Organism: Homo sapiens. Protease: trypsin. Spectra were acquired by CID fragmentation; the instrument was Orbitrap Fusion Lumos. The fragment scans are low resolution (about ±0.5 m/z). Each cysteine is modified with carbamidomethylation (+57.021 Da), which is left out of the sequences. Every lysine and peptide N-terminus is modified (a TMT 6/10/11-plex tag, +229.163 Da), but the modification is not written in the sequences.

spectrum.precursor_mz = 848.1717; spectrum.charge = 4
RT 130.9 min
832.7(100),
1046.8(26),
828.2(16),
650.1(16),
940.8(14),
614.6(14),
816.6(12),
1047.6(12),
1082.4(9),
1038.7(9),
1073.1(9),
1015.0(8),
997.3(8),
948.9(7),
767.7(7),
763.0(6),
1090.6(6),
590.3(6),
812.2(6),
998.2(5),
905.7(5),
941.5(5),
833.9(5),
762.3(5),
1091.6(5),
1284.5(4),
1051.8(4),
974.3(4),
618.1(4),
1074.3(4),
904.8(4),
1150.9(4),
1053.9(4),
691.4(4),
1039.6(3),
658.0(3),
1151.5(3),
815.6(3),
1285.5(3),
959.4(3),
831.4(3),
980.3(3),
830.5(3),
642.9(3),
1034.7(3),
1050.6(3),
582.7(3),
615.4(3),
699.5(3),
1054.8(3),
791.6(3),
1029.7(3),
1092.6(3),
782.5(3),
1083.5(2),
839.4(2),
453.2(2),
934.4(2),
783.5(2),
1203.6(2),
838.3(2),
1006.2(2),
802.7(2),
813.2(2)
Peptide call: LLEMNLM[+15.9949]HAPQVADAILGNQM[+15.9949]FTHYDR - 55%; or LLEM[+15.9949]NLMHAPQVADAILGNQM[+15.9949]FTHYDR - 45%
Localization is not certain.
Protein: Clathrin heavy chain 1 (CLTC, Q00610)
Organism: Homo sapiens
Precursor neutral mass: 3388.658 Da
Peak labels for the leading candidate: {"453.2": "y3", "590.3": "y4", "614.6": "b8(2+) or y9(2+)", "650.1": "b9(2+)", "691.4": "y5", "791.6": "y13(2+)", "816.6": "y21(3+)", "830.5": "b5", "838.3": "y6", "940.8": "b15(2+)", "1046.8": "y18(2+)", "1073.1": "b18-H2O(2+) or y19-H2O(2+)", "1082.4": "b18(2+) or y19(2+)", "1090.6": "b7", "1091.6": "b7 13C", "1284.5": "y10", "1285.5": "y10 13C"}